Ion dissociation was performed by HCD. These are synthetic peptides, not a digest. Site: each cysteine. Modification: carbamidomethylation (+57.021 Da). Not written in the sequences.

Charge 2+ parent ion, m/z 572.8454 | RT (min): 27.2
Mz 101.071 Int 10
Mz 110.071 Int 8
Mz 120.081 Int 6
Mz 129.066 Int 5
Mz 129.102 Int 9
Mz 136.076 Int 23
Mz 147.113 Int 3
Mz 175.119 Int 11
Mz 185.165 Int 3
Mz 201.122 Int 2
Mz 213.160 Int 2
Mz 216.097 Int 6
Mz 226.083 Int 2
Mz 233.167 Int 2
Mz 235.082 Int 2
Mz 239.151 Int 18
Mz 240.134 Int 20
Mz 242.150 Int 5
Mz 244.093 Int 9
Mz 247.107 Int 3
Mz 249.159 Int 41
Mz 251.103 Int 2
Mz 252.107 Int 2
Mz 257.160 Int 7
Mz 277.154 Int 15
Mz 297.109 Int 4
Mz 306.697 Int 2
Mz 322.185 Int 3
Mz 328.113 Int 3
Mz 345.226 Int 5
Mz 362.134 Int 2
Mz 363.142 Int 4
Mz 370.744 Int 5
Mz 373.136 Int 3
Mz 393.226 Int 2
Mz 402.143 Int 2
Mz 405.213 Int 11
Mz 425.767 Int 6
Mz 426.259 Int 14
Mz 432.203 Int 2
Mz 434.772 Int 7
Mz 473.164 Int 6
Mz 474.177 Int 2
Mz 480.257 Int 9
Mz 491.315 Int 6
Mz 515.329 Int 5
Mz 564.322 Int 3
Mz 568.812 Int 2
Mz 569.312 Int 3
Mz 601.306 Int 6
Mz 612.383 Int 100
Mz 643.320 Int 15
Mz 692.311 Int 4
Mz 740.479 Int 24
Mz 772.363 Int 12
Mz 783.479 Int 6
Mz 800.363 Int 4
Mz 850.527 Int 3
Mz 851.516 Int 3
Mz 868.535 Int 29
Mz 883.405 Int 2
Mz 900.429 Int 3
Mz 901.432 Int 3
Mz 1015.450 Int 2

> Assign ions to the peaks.
175.119 is y1+ +R | 345.226 is y3+ +LG | 515.329 is y5+ +GL | 612.383 is y6+ +P | 306.697 is y6++ | 740.479 is y7+ +K | 370.744 is y7++ | 868.535 is y8+ +Q | 434.772 is y8++ | 491.315 is y9++ +I | 277.154 is b2+ +YI | 405.213 is b3+ +Q | 851.516 is y8-NH3+ | 426.259 is y8-NH3++ | 249.159 is a2+ | 242.150 is int. IQ | 257.160 is int. QK | 101.071 is imm. Q | 136.076 is imm. Y

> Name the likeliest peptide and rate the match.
{"YIQKPGLLGR": "99%"}
Likely co-fragmented peptide: GADQEYSAFR, 2+, precursor 572.26. Ions: 129.066 is b2+ | 244.093 is b3+ | 322.185 is y2+ | 393.226 is y3+ | 480.257 is y4+ | 643.320 is y5+ | 772.363 is y6+ | 1015.450 is y8+